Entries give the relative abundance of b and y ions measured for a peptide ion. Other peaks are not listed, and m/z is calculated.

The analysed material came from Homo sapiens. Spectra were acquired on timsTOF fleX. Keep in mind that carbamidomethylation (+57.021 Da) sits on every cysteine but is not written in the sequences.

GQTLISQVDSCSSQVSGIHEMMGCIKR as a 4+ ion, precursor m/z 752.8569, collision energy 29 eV
317.179	27	y5^2
400.219	76	b4
416.298	66	y3
513.303	100	b5
759.373	78	y13^2
823.402	67	y14^2
827.462	39	b8
866.918	83	y15^2
910.434	64	y16^2
1331.638	10	y11

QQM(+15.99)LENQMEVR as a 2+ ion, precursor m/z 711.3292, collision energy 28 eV
534.270	100	y4
776.372	64	y6
905.415	35	y7
1018.499	100	y8
1019.428	64	b8

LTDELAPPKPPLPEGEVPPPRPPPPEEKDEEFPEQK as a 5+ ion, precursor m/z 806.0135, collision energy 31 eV
215.139	34	b2
330.166	42	b3
459.209	69	b4
501.267	42	y4
572.293	71	b5
636.864	53	b12^2
639.796	62	y10^2
643.330	75	b6
648.335	58	y5
685.390	7	b13^2
906.420	100	y7
965.530	38	b9
1021.447	55	y8
1025.000	60	y17^2
1073.526	33	y18^2
1122.053	32	y19^2
1434.208	6	y25^2

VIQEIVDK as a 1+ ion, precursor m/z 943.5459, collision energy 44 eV
341.218	59	b3
361.208	100	y3
470.261	68	b4
474.292	72	y4
583.345	71	b5
603.335	13	y5
682.413	87	b6
797.440	39	b7

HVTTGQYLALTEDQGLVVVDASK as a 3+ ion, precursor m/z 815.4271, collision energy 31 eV
420.209	61	y4
486.251	72	b9^2
519.277	36	y5
542.793	64	b10^2
593.317	61	b11^2
618.346	17	y6
680.851	14	y13^2
717.414	10	y7
737.393	100	y14^2
779.381	7	b14^2
787.373	20	b7
807.892	36	b15^2
829.454	61	y16^2
830.498	43	y8
864.434	63	b16^2
887.520	63	y9
900.457	55	b8
913.968	58	b17^2
971.495	7	b9
1013.036	73	b19^2
1015.578	49	y10
1084.579	26	b10
1130.605	30	y11
1360.695	34	y13

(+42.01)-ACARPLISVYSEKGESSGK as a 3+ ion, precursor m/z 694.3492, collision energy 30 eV
454.720	29	y9^2
536.251	34	y10^2
564.262	31	y6
585.786	57	y11^2
629.302	40	y12^2
685.844	25	y13^2
692.357	4	y7
695.345	100	b12^2
711.361	28	b6
742.386	17	y14^2
821.400	30	y8
824.445	15	b7
852.425	26	b15^2
908.432	29	y9
911.477	29	b8
984.496	25	y18^2
1010.545	17	b9
1071.495	5	y10
1173.609	17	b10
1260.641	19	b11
1389.683	10	b12

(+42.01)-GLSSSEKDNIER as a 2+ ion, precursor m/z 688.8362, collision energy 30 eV
300.155	87	b3
387.187	100	b4
646.315	32	y5
731.357	72	b7
903.453	25	y7
990.485	43	y8
1077.517	63	y9

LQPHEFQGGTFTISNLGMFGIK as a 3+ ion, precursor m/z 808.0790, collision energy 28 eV
317.218	60	y3
464.287	64	y4
483.758	59	y9^2
497.741	65	b9^2
540.299	100	y10^2
590.823	54	y11^2
595.327	24	y5
605.304	28	b5
621.799	57	b11^2
652.349	41	y6
664.358	79	y12^2
672.323	57	b12^2
728.865	38	b13^2
765.433	22	y7
772.381	31	b14^2
879.476	62	y8
880.431	40	b7
885.944	53	b16^2
966.508	37	y9
1053.509	65	b19^2
1079.592	12	y10
1082.020	67	b20^2
1091.043	59	y20^2
1095.522	15	b10
1138.562	20	b21^2
1180.639	38	y11
1327.708	28	y12

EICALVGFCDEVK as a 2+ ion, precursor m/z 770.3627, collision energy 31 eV
375.224	34	y3
403.165	39	b3
474.202	90	b4
490.251	35	y4
587.286	75	b5
650.281	9	y5
686.354	20	b6
743.376	36	b7
797.350	44	y6
854.371	100	y7
890.444	25	b8
953.440	90	y8
1066.524	48	y9
1137.561	43	y10
1165.502	25	b10
1297.592	29	y11

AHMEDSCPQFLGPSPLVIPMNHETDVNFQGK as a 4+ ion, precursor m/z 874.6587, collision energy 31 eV
602.232	100	b10^2
658.774	98	b11^2
687.284	71	b12^2
779.327	80	b14^2
815.388	66	y14^2
831.276	52	b7
969.991	59	y17^2
1062.033	72	y19^2
1090.544	40	y20^2
1147.086	99	y21^2
1203.456	24	b10
1470.614	9	b13

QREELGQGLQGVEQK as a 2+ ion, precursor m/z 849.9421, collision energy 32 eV
404.214	61	y3
543.252	42	b4
713.358	31	b6
841.416	100	b7
858.468	15	y8

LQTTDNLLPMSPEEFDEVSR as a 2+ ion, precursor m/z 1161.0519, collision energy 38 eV
490.262	46	y4
559.272	84	b5
786.399	100	b7
899.483	85	b8
1107.495	49	y9
1127.577	15	b10
1194.527	44	y10
1422.621	43	y12

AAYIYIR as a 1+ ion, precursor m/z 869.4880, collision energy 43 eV
306.145	100	b3
419.229	76	b4
451.266	76	y3
582.292	41	b5
695.376	90	b6